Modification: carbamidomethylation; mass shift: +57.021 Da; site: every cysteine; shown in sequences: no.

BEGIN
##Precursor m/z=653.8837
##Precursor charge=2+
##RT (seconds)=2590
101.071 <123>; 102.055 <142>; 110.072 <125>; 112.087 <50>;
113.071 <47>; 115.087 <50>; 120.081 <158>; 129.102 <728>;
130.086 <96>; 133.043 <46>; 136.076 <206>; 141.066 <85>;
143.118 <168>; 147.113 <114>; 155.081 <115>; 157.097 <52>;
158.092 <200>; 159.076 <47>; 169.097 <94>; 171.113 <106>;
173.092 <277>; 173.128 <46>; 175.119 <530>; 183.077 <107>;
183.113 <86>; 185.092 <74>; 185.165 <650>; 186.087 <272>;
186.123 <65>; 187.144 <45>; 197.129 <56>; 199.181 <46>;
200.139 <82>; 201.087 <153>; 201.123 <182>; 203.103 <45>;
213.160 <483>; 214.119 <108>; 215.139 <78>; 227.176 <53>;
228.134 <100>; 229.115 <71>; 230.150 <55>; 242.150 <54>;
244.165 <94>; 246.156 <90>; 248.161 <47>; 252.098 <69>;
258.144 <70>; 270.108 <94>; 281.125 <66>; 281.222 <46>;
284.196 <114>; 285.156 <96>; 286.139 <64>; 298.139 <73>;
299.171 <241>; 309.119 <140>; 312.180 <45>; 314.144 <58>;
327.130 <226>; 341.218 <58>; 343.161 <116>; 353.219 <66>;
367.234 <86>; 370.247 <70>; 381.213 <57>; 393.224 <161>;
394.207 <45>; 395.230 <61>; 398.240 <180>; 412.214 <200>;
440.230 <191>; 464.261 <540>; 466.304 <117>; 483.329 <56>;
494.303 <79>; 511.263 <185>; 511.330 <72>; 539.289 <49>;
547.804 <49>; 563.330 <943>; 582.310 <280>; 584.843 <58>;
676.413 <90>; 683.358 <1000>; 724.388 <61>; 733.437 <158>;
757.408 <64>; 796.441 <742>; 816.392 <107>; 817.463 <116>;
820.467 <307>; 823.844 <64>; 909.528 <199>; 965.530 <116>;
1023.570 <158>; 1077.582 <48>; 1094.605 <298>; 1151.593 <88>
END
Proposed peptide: LVANLITAAGAHR
Assignment confidence: 99%
Mods: none; Molecular formula: C57H99N19O16; Calculated mass: 1305.7517 Da; Mass error: +0.9 ppm; Explained intensity: 37%; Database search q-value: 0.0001
Ion assignments: 110.072 = imm. H; 112.087 = imm. R-NH3; 158.092 = y1-NH3; 175.119 = y1; 185.165 = a2; 213.160 = b2; 284.196 = b3; 285.156 = internal-VAN; 299.171 = internal-ANL; 312.180 = y2; 341.218 = internal-NLI; 370.247 = a4; 381.213 = b4-NH3; 398.240 = b4; 539.289 = y11-NH3(2+); 547.804 = y11(2+); 582.310 = y6; 683.358 = y7; 796.441 = y8; 909.528 = y9; 1023.570 = y10; 1077.582 = y11-NH3; 1094.605 = y11

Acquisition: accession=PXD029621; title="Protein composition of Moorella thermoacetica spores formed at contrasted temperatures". The sample under study is from Moorella thermoacetica ATCC 39073. The study asks how sporulation temperature affects the structure and protein composition of Moorella thermoacetica spores. Spores were produced at the optimal (55 °C) or low-limit (45 °C) temperature, and total spore protein extracts were compared by label-free shotgun proteomics on three biological replicates per temperature. Experimental condition: strain: ATCC 39073; material: spores; treatment: sporulation at 55 °C; medium: meat liver agar; extract: total spore protein extract. Proteolysis was carried out with trypsin. Spectra from Exactive Plus, fragmentation method HCD.